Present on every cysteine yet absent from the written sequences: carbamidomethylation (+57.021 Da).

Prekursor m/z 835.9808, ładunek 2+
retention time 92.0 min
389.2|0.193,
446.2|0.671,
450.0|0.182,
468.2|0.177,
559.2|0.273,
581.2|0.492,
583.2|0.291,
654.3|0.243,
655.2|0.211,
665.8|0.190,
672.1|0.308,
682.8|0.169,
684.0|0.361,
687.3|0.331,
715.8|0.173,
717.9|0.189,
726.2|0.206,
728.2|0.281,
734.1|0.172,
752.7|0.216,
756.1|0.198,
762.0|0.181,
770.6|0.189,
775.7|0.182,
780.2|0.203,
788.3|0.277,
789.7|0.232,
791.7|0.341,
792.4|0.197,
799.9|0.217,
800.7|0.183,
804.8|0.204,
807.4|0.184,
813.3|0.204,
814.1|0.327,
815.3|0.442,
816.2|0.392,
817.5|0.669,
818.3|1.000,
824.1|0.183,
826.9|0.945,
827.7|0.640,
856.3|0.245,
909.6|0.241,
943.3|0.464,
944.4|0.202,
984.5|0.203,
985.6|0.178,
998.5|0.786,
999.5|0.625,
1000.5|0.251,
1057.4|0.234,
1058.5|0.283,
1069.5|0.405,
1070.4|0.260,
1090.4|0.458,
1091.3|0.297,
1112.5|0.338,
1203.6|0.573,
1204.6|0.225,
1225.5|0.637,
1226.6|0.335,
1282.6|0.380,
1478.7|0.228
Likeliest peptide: (+26.02)-LQTVLFQQQLGTLR
Confidence: 0.85
Other candidates: other (prob. 0.15)
Mods: an acetaldehyde adduct on the N-terminus | Mass error: -2.7 ppm | Bonds covered: 8 of 13 | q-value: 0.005 | Order not shown by the fragments: L1-V4, T12-R14
Peak labels: y3 at 389.2, y4 at 446.2, b4-H2O at 450.0, b4 at 468.2, y5 at 559.2, b5 at 581.2, y6 at 687.3, b6 at 728.2, y7 at 815.3, precursor-H2O^2+ at 826.9, b7 at 856.3, y8 at 943.3, y8 iso1 at 944.4, b8 at 984.5, y9 at 1090.4, y9 iso1 at 1091.3, b9 at 1112.5, y10 at 1203.6, y10 iso1 at 1204.6, b10 at 1225.5, b10 iso1 at 1226.6, b11 at 1282.6, b13-H2O at 1478.7

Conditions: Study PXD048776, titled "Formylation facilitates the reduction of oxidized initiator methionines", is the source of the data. Source species: Escherichia coli. The sample: method: C18 nanoLC, Orbitrap Fusion Lumos, positive mode, DDA CID. The digestion used trypsin. The fragmentation method was CID. The fragment scans are low resolution (about ±0.5 m/z).